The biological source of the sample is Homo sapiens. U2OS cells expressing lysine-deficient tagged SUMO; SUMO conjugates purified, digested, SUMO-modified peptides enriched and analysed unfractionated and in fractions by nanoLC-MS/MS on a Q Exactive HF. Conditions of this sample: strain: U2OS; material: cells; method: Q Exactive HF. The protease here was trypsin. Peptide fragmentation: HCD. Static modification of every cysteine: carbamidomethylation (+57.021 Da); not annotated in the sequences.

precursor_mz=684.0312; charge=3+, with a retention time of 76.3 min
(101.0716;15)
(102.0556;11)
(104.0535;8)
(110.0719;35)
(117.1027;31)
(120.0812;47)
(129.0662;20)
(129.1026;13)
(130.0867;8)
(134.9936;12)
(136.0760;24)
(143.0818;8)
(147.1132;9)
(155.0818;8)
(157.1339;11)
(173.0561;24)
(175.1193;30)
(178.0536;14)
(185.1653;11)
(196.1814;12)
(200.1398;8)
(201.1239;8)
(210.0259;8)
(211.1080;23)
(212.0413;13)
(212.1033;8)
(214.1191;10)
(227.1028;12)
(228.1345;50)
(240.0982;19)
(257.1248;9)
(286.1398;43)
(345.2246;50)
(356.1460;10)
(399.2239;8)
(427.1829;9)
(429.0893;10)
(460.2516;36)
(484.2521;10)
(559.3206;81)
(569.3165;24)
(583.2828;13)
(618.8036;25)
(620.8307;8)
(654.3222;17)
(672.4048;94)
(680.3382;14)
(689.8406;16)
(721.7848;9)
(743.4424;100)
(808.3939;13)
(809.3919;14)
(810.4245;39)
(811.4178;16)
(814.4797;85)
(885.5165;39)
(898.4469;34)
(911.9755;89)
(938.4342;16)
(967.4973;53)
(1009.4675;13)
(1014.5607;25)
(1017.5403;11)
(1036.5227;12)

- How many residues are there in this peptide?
  Residue count: 20.

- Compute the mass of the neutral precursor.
  A neutral mass of 2049.072 Da follows from (m/z − 1.00728) × 3.

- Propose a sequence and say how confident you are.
  VQGQRPGSPEEAAALVDGLR [confident]

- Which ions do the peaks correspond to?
  743.4424 [y7]; 672.4048 [y6]; 911.9755 [y18 2+]; 814.4797 [y8]; 559.3206 [y5]; 967.4973 [y19-NH3 2+]; 345.2246 [y3]; 228.1345 [b2]; 286.1398 [internal DGL]; 885.5165 [y9]; 810.4245 [b8]; 460.2516 [y4]; 175.1193 [y1]; 1014.5607 [y10]; 618.8036 [b12 2+]; 569.3165 [b5]; 173.0561 [internal DG]; 211.1080 [b2-NH3]; 654.3222 [b13 2+]; 689.8406 [b14 2+]; 101.0716 [Q immonium]; 583.2828 [b11 2+]; 1036.5227 [b10]; 227.1028 [internal PE]; 102.0556 [E immonium]; 356.1460 [internal PEE]; 214.1191 [internal AAA]; 427.1829 [internal PEEA]; 200.1398 [a2]; 143.0818 [internal AA]; 399.2239 [internal ALVD]; 155.0818 [internal PG]; 620.8307 [y12 2+]